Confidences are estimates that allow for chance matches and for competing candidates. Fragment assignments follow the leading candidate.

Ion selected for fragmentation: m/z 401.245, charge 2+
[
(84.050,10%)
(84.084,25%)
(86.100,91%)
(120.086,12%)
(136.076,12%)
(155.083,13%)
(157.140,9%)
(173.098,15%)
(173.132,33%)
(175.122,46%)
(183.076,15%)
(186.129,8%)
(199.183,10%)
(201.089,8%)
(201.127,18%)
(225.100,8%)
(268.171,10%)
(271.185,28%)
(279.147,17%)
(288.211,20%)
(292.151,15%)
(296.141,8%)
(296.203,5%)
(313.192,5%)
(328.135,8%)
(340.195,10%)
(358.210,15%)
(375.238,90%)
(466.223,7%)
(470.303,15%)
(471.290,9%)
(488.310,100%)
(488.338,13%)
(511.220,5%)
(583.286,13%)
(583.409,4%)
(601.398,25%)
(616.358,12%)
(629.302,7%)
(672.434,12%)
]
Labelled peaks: y1 175.122, y3 375.238, y4 488.310, y5 601.398, y6 672.434, b2 201.089, y3-NH3 358.210, y4-H2O 470.303, y4-NH3 471.290, b2-H2O 183.076
Call: EAIISIR
Certainty: 50%
Next best: EAIISLR (50%)
Neutral mass: 800.475 Da

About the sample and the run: Sample details: organism: Helicobacter pylori. Proteolysis was carried out with trypsin.